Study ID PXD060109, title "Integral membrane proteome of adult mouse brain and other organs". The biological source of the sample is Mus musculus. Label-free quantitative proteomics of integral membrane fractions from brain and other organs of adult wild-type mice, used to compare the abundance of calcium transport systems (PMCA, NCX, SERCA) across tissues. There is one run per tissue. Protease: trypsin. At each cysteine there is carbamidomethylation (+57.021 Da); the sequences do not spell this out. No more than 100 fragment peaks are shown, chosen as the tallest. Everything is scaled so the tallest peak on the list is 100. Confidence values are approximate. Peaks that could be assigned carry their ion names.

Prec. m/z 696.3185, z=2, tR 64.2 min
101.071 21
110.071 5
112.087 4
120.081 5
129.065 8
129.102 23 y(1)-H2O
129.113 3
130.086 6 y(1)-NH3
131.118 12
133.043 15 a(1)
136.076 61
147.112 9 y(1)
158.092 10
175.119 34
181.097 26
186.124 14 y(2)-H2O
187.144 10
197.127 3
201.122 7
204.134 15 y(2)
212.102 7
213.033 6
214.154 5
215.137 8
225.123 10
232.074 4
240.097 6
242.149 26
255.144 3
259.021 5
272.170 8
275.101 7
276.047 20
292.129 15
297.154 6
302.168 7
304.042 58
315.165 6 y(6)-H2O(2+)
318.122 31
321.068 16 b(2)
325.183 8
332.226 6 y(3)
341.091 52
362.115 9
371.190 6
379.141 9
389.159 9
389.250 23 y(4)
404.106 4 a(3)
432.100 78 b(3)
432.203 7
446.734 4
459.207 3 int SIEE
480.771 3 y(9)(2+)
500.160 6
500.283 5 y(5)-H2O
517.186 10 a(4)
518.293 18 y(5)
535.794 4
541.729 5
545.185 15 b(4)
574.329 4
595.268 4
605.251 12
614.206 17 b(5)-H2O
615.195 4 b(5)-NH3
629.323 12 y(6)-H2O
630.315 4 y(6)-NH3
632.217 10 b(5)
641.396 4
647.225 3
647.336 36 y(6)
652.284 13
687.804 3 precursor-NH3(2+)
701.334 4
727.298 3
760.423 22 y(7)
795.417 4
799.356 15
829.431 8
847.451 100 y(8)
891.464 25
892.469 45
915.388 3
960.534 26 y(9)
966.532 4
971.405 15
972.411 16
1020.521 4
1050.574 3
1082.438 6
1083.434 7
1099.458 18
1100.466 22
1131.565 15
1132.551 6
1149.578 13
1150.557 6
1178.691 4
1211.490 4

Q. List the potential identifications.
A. {"CCQ[Ammonia-loss]ISIEEGKGK": "fairly high"}

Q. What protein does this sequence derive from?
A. Sodium channel protein type 2 subunit alpha (Scn2a, B1AWN6), residues 1182 to 1193.

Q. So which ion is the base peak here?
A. m/z 847.451 = y(8); the last 8 residues (SIEEGKGK), charge 1+.

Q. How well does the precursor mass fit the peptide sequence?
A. Error +0.3 ppm vs. calculated m/z 696.3183.